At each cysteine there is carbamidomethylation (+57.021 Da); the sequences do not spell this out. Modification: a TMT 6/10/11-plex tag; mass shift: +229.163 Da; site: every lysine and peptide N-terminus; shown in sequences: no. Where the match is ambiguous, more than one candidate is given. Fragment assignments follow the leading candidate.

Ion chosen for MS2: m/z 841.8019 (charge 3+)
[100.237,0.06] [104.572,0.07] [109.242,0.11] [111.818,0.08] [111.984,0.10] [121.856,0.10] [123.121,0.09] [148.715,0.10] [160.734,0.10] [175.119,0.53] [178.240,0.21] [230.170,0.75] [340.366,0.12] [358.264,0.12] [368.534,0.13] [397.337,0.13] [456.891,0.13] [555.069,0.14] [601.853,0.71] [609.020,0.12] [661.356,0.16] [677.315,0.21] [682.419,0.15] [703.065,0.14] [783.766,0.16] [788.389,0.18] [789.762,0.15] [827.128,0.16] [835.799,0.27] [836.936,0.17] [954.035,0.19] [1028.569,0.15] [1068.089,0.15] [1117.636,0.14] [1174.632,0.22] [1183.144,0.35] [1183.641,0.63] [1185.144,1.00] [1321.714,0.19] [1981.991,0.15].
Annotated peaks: 175.12 = y(1) +R, 601.85 = y(8)^2+, 836.94 = y(12)^2+, 1321.71 = b(7), 661.36 = b(7)^2+, 954.04 = b(10)^2+ +VKE, 1068.09 = b(12)^2+ +VE, 1117.64 = b(13)^2+ +V, 835.80 = precursor-18^3+, 230.17 = cleaved tag
Sequence: YKTPEEDVKEVEVDR [0.90]
Modified residues: only the fixed ones | Formula: C103[13C]12H186N23[15N]3O36 | Monoisotopic mass: 2522.3837 Da | Explained intensity: 37% | Source protein: Collagen type XII alpha 1 chain (COL12A1, A0ABI7XGY5) | Protein's organism: Felis catus | Measured neutral mass: 2522.384 Da | Order not fixed by the main ion series: Y1-T3, P4-D7, V8-E10, V11-E12

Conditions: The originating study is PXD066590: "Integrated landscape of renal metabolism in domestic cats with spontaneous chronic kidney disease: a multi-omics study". Sample source (organism): Felis catus. Recorded for this sample: material: kidney medulla. Proteolytic enzyme: trypsin. Spectra were acquired on Orbitrap Fusion Lumos.